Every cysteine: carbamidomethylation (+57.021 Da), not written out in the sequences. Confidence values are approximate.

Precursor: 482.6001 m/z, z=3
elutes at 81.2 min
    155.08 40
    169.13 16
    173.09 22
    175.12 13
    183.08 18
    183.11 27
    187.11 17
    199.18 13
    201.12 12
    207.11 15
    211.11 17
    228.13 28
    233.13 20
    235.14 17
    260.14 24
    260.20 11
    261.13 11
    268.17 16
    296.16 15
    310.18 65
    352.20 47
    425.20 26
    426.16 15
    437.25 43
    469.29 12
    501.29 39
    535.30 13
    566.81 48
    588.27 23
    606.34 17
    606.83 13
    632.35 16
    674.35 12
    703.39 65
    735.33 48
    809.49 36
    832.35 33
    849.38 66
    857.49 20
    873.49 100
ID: EAIMKPQLM(+15.99)QLK
Reliability: fairly confident
Bond coverage: 4 of 11
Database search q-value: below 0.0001
From protein: Cytochrome c552 (cycB1, O66981)
Residues: 137-148
Neutral mass: 1444.778 Da
Peaks accounted for:
ion	m/z
y_7	873.49
y_9^2	566.81
y_7^2	437.25
y_8^2	501.29
y_7-CH4SO	809.49
a_2	173.09
b_2-H2O	183.08
b_3-H2O	296.16
y_8-CH4SO^2	469.29
y_2	260.20

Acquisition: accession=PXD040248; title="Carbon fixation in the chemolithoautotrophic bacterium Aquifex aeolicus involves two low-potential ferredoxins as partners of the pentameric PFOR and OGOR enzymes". In terms of species, the sample is from Aquifex aeolicus. Conditions of this sample: strain: VF5; material: cells; medium: SME mineral medium with thiosulfate under H2/CO2; time: late exponential phase; extract: total protein extract (5% SDS), S-Trap digestion. Proteins were subjected to digestion with trypsin. Setup: Q Exactive, HCD.